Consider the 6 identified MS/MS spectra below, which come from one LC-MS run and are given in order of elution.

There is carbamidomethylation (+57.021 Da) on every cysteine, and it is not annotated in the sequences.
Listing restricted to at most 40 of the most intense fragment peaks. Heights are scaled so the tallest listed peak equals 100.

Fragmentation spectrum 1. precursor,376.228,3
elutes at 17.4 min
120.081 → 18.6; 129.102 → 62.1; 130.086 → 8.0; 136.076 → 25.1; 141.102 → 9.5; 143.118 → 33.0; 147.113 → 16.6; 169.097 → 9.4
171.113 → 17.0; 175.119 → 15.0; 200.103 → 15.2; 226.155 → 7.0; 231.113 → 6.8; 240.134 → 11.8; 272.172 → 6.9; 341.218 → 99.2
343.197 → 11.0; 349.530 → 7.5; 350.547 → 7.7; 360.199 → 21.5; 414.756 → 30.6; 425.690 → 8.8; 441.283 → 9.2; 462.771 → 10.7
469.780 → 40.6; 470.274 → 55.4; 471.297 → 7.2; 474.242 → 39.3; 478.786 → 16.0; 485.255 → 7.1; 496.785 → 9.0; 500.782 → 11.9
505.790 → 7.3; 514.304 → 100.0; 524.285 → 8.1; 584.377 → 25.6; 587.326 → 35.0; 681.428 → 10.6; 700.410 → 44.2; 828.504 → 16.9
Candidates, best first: {"VAQKLLNGQR": "high, 99%"}
Modifications: none; Calculated monoisotopic mass: 1125.6618 Da; Measured neutral mass: 1125.662 Da
Peak identities:
| m/z | ion |
|---|---|
| 514.304 | y9++ |
| 341.218 | int(LLN) |
| 470.274 | y8-NH3++ |
| 700.410 | y6+ |
| 474.242 | y4+ |
| 587.326 | y5+ |
| 143.118 | a2+ |
| 414.756 | y7++ |
| 360.199 | y3+ |
| 171.113 | b2+ |
| 828.504 | y7+ |
| 478.786 | y8++ |
| 200.103 | int(AQ) |
| 175.119 | y1+ |
| 441.283 | int(AQKL) |
| 505.790 | y9-NH3++ |

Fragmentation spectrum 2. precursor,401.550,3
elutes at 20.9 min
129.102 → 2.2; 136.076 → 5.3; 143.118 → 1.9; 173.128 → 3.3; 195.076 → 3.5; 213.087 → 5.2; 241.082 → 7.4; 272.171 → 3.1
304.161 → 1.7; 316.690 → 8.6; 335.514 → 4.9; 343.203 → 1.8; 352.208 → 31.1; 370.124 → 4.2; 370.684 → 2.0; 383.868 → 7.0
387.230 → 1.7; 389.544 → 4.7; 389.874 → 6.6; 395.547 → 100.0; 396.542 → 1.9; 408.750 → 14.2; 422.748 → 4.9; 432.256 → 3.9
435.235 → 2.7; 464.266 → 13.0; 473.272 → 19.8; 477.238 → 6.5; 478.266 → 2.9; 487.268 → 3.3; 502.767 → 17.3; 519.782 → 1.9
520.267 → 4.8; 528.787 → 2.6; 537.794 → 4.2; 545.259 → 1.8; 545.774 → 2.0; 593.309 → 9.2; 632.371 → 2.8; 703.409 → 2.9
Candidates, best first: {"QEEIASLKER": "high, 99%"}
Modifications: none; Calculated monoisotopic mass: 1201.6303 Da; Measured neutral mass: 1201.628 Da
Peak identities:
| m/z | ion |
|---|---|
| 395.547 | parent-H2O+++ |
| 352.208 | y6++ |
| 473.272 | y8++ |
| 408.750 | y7++ |
| 464.266 | y8-H2O++ |
| 316.690 | y5++ |
| 241.082 | b2-NH3+ |
| 370.124 | b3-NH3+ |
| 537.794 | y9++ |
| 432.256 | y3+ |
| 703.409 | y6+ |
| 632.371 | y5+ |
| 528.787 | y9-H2O++ |
| 343.203 | y6-H2O++ |
| 304.161 | y2+ |

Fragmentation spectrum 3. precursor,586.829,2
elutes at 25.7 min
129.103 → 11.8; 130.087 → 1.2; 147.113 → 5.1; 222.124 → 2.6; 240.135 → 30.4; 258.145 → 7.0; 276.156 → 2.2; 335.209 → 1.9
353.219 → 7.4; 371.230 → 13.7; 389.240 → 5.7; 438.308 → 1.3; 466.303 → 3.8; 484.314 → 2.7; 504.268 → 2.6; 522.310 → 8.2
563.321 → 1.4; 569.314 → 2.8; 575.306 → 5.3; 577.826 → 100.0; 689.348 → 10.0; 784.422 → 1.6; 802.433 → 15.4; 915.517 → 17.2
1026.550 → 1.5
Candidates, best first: {"EKILNADLEK": "high, 99%"}
Modifications: none; Calculated monoisotopic mass: 1171.6449 Da; Measured neutral mass: 1171.643 Da
Peak identities:
| m/z | ion |
|---|---|
| 577.826 | parent-H2O++ |
| 240.135 | b2-H2O+ |
| 915.517 | y8+ |
| 802.433 | y7+ |
| 371.230 | b3+ |
| 129.103 | y1-H2O+ |
| 689.348 | y6+ |
| 522.310 | y9++ |
| 353.219 | b3-H2O+ |
| 258.145 | b2+ |
| 389.240 | y3+ |
| 575.306 | y5+ |
| 147.113 | y1+ |
| 466.303 | b4-H2O+ |
| 484.314 | b4+ |
| 504.268 | y4+ |
| 276.156 | y2+ |
| 784.422 | b7+ |
| 1026.550 | b9+ |
| 130.087 | y1-NH3+ |

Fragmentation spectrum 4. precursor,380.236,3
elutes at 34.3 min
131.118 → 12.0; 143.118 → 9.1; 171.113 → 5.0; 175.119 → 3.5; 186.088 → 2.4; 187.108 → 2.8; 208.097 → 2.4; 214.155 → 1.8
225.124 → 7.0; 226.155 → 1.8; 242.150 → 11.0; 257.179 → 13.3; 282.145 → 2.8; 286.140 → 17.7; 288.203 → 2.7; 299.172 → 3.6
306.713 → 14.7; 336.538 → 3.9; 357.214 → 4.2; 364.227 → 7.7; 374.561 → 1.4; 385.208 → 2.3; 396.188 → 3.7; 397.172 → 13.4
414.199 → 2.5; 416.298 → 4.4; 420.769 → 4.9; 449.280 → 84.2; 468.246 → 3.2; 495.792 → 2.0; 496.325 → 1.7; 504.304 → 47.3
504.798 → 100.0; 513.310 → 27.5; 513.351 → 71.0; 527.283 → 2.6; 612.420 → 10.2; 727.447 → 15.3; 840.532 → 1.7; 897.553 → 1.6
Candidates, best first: {"IQGLDVPKLR": "high, 99%"}
Modifications: none; Calculated monoisotopic mass: 1137.6870 Da; Measured neutral mass: 1137.686 Da
Peak identities:
| m/z | ion |
|---|---|
| 504.798 | y9-NH3++ |
| 449.280 | y8++ |
| 513.351 | y4+ |
| 504.304 | y9-H2O++ |
| 513.310 | y9++ |
| 286.140 | int(GLD) |
| 727.447 | y6+ |
| 306.713 | y5++ |
| 257.179 | y4++ |
| 242.150 | b2+ |
| 612.420 | y5+ |
| 143.118 | int(GL-CO) |
| 364.227 | y6++ |
| 225.124 | b2-NH3+ |
| 171.113 | int(GL) |
| 420.769 | y7++ |
| 416.298 | y3+ |
| 299.172 | b3+ |
| 175.119 | y1+ |
| 282.145 | b3-NH3+ |
| 288.203 | y2+ |
| 527.283 | b5+ |
| 414.199 | int(QGLD) |
| 186.088 | int(QG) |
| 385.208 | int(GLDV) |
| 214.155 | a2+ |
| 226.155 | int(PK) |
| 840.532 | y7+ |
| 496.325 | y4-NH3+ |
| 897.553 | y8+ |
| 374.561 | parent-NH3+++ |

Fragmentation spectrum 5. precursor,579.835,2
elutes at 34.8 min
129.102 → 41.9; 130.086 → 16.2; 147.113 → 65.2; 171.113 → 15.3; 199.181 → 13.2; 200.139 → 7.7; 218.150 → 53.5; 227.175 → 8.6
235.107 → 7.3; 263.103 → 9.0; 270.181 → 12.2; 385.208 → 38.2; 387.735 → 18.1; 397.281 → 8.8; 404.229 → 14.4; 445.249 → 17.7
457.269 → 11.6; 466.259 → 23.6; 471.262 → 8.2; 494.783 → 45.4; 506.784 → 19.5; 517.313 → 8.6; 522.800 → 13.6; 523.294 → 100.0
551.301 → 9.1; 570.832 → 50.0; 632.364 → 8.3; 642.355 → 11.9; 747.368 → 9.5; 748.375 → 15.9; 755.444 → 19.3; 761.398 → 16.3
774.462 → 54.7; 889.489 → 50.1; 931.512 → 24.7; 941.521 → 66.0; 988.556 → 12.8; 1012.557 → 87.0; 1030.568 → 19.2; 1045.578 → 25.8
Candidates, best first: {"LGVDTRLWAK": "high, 99%"}
Modifications: none; Calculated monoisotopic mass: 1157.6557 Da; Measured neutral mass: 1157.655 Da
Peak identities:
| m/z | ion |
|---|---|
| 523.294 | y9++ |
| 1012.557 | b9+ |
| 941.521 | b8+ |
| 147.113 | y1+ |
| 774.462 | y6+ |
| 218.150 | y2+ |
| 889.489 | y7+ |
| 570.832 | parent-H2O++ |
| 494.783 | y8++ |
| 129.102 | y1-H2O+ |
| 385.208 | b4+ |
| 1045.578 | y9+ |
| 506.784 | b9++ |
| 755.444 | b7+ |
| 387.735 | y6++ |
| 445.249 | y7++ |
| 130.086 | y1-NH3+ |
| 171.113 | b2+ |
| 404.229 | y3+ |
| 988.556 | y8+ |
| 270.181 | b3+ |
| 642.355 | b6+ |
| 517.313 | y4+ |
| 471.262 | b8++ |
| 200.139 | y2-H2O+ |

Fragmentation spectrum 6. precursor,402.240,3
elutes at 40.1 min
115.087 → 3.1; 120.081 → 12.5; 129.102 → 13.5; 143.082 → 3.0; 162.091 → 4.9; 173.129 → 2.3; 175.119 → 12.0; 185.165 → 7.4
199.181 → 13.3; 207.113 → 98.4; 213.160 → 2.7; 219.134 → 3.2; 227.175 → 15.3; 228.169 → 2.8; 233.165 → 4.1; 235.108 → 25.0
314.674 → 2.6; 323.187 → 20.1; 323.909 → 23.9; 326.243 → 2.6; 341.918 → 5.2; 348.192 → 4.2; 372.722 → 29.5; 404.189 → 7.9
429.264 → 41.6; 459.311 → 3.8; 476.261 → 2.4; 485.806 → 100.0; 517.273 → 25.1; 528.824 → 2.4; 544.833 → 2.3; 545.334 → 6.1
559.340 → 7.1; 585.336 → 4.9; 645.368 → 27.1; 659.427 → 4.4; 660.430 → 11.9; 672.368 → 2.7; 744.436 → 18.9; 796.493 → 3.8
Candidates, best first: {"SFLLVKLNDR": "high, 99%"}
Modifications: none; Calculated monoisotopic mass: 1203.6976 Da; Measured neutral mass: 1203.698 Da
Peak identities:
| m/z | ion |
|---|---|
| 485.806 | y8++ |
| 207.113 | a2+ |
| 429.264 | y7++ |
| 372.722 | y6++ |
| 645.368 | y5+ |
| 517.273 | y4+ |
| 235.108 | b2+ |
| 323.187 | y5++ |
| 744.436 | y6+ |
| 227.175 | int(LL) |
| 199.181 | int(LL-CO) |
| 120.081 | imm(F) |
| 175.119 | y1+ |
| 404.189 | y3+ |
| 185.165 | int(LV-CO) |
| 559.340 | y9++ |
| 348.192 | b3+ |
| 228.169 | int(VK) |
| 213.160 | int(LV) |
| 314.674 | y5-NH3++ |
| 326.243 | int(LLV) |

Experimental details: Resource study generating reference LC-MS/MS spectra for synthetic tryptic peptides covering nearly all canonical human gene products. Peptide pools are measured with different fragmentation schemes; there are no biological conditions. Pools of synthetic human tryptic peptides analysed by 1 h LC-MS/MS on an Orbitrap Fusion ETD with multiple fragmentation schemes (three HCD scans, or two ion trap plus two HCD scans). Sample details: run type: standard. Precursors were fragmented using HCD. The peptides are synthetic standards.